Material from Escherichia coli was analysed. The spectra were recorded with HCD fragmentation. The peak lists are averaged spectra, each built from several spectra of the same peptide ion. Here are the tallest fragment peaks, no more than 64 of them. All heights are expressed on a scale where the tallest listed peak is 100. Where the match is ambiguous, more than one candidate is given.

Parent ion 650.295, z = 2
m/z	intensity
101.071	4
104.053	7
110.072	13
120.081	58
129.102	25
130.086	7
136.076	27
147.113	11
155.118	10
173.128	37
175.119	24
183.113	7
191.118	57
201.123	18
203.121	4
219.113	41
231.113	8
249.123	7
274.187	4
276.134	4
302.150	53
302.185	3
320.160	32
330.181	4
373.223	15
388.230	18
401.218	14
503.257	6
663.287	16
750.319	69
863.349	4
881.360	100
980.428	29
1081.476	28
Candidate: AFTVMSC[+57.0215]DNVR
Probability correct: 99%
Calculated monoisotopic mass: 1298.5747 Da
Explained intensity: 84%
From protein: D-mannonate oxidoreductase (uxuB, P39160)
Protein positions: 179-189
Protein's organism: Escherichia coli
Peak identities: 881.360 y7, 750.319 y6, 120.081 imm(F), 191.118 a2, 302.150 b3-H2O, 219.113 b2, 173.128 int TV-CO, 320.160 b3, 980.428 y8, 1081.476 y9, 175.119 y1, 388.230 y3, 201.123 int TV, 663.287 y5, 401.218 b4-H2O, 231.113 int VM, 183.113 int TV-H2O, 104.053 imm(M), 249.123 int FT, 503.257 y4, 203.121 int VM-CO, 863.349 y7-H2O, 274.187 y2